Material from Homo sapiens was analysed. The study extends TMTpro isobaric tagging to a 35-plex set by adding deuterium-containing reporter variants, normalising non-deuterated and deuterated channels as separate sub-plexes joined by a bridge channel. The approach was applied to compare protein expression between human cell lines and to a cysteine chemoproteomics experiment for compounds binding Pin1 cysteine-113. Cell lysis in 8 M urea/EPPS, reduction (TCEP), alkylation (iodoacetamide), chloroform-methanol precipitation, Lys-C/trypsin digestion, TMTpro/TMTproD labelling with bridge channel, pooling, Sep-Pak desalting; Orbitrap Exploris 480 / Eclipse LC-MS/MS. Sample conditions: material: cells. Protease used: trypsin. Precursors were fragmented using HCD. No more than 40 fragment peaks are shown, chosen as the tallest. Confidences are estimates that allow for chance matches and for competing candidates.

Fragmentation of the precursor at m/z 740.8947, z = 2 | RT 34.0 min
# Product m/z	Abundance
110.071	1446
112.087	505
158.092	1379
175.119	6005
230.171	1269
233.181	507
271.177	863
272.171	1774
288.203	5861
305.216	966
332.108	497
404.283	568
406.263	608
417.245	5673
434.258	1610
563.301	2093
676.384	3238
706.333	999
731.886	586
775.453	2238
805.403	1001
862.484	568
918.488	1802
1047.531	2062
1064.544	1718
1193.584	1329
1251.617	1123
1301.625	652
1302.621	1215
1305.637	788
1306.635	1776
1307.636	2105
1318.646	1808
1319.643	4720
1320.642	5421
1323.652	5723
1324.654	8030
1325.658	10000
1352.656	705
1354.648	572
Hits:
#1 (+304.21)-EELVSSDELR, 0.99
Modified residues: a TMTpro tag on the N-terminus; Chemical formula: C56[13C]7H106N14[15N]2O24; Calculated monoisotopic mass: 1479.7741 Da; Mass error: +0.5 ppm; Intensity explained: 45%; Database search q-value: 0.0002; Protein's organism: Homo sapiens; Observed mass: 1479.775 Da; Residues whose order the peaks leave open: S6-D7
Identified fragments:
175.119	y1
288.203	y2
417.245	y3
676.384	b3
775.453	b4
563.301	b2
1047.531	y9
918.488	y8
1064.544	b7
434.258	b1
158.092	y1-NH3
1193.584	b8
805.403	y7
706.333	y6
305.216	tag ion
271.177	y2-NH3
406.263	a1
731.886	precursor-H2O^2
862.484	b5
112.087	immonium R-NH3
332.108	internal SDE